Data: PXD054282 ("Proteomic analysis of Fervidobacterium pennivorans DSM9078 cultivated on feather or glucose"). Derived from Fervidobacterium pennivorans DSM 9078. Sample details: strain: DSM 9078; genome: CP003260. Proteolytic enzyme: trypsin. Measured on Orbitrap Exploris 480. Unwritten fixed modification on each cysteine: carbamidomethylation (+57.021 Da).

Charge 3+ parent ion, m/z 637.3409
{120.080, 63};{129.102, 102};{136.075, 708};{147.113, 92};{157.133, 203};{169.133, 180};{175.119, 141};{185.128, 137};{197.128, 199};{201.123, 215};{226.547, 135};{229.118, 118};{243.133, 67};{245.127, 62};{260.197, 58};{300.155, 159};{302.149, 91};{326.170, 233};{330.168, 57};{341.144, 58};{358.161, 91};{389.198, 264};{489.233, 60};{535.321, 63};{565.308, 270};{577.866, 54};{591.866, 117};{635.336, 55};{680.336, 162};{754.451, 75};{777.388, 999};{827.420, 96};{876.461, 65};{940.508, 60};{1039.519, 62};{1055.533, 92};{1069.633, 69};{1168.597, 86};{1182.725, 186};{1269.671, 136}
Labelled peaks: 147.113 y(1) +K | 260.197 y(2) +L | 827.420 y(7) | 940.508 y(8) +I | 1055.533 y(9) +D | 1269.671 y(11) +TL | 635.336 y(11)(2+) | 185.128 b(2) +IA | 300.155 b(3) +D | 129.102 y(1)-H2O | 157.133 a(2)
Candidate: IADIEVTLDIHDSDILK
Assignment confidence: very strong, 99%
Elemental formula: C84H140N20O30; Calculated mass: 1909.0044 Da; Error: -1.9 ppm; Matched intensity: 19%; Cleavages seen: 8 of 16; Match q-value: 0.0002; Species: Fervidobacterium pennivorans; Precursor neutral mass: 1909.001 Da; Order taken from the database: I1-A2, I4-V6, T7-L8, H11-I15